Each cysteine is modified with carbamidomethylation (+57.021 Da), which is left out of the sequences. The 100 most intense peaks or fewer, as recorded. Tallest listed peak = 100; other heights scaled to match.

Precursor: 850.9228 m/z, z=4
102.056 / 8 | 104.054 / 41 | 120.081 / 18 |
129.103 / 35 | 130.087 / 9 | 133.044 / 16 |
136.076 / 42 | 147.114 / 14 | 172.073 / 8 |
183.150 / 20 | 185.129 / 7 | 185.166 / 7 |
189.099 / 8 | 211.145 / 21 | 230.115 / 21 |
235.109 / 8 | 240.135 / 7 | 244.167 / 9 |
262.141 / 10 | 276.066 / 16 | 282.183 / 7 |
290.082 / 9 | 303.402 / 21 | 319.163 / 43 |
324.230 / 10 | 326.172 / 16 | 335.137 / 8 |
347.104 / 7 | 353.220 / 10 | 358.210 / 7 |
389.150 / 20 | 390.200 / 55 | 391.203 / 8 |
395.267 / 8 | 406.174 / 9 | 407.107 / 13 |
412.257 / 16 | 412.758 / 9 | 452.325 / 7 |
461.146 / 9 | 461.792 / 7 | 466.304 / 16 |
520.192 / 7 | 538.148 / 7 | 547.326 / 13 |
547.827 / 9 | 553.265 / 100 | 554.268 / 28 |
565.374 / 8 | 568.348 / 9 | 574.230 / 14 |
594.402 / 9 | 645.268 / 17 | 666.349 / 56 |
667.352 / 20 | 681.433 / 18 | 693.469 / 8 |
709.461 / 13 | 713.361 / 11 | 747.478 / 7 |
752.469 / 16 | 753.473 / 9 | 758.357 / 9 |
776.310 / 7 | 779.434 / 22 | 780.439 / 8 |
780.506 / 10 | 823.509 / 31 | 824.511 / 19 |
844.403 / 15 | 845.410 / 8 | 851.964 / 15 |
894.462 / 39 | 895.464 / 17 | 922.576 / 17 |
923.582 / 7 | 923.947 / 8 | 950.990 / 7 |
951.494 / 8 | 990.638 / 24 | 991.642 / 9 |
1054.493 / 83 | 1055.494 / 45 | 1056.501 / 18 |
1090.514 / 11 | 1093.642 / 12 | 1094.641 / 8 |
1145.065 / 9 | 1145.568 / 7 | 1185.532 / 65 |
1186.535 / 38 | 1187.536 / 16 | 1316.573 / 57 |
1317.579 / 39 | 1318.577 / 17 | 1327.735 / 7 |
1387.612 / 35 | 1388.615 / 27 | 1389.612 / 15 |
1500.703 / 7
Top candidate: TQKPIIAAVNGYALGGGCELAMMCDIIYAGDK (0.99)
Formula: C147H238N38O46S4
Mass error: +8.4 ppm
Explained intensity: 82%
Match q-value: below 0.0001
Protein's organism: Drosophila melanogaster
Measured neutral mass: 3399.662 Da
Order taken from the database: T1-Q2, P4-I5, N10-G11, Y12-A13, L14-E19
Identified fragments: 102.06 [imm E]; 104.05 [imm M]; 129.10 [y1-H2O]; 130.09 [y1-NH3]; 133.04 [imm C(cam)]; 136.08 [imm Y]; 147.11 [y1]; 172.07 [internal-NG]; 183.15 [internal-PI-CO]; 185.13 [internal-IA]; 211.15 [internal-PI]; 230.12 [b2]; 235.11 [internal-YA]; 262.14 [y2]; 276.07 [internal-CD]; 290.08 [internal-CE]; 319.16 [y3]; 324.23 [internal-PII]; 335.14 [internal-NGY]; 347.10 [internal-GCE]; 358.21 [b3]; 389.15 [internal-CDI]; 390.20 [y4]; 391.20 [y4 isotope]; 395.27 [internal-PIIA]; 406.17 [internal-NGYA]; 407.11 [internal-MCD]; 412.26 [b8++]; 412.76 [b8++ isotope]; 452.33 [internal-KPII]; 461.79 [b9++]; 466.30 [internal-PIIAA]; 520.19 [internal-MCDI]; 538.15 [internal-MMCD]; 547.33 [b11++]; 547.83 [b11++ isotope]; 553.27 [y5]; 554.27 [y5 isotope]; 565.37 [internal-PIIAAV]; 568.35 [b5]; 666.35 [y6]; 667.35 [y6 isotope]; 681.43 [b6]; 752.47 [b7]; 753.47 [b7 isotope]; 779.43 [y7]; 780.44 [y7 isotope]; 823.51 [b8]; 824.51 [b8 isotope]; 894.46 [y8]; 895.46 [y8 isotope]; 922.58 [b9]; 923.58 [b9 isotope]; 950.99 [b19++]; 951.49 [b19++ isotope]; 1054.49 [y9]; 1055.49 [y9 isotope]; 1056.50 [y9 2nd isotope]; 1093.64 [b11]; 1094.64 [b11 isotope]; 1185.53 [y10]; 1186.54 [y10 isotope]; 1187.54 [y10 2nd isotope]; 1316.57 [y11]; 1317.58 [y11 isotope]; 1318.58 [y11 2nd isotope]; 1327.74 [b13]; 1387.61 [y12]; 1388.62 [y12 isotope]; 1389.61 [y12 2nd isotope]; 1500.70 [y13]

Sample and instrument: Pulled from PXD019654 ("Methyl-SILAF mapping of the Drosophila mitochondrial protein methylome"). This one is from Drosophila melanogaster. Enzyme: trypsin. Precursors were fragmented using HCD.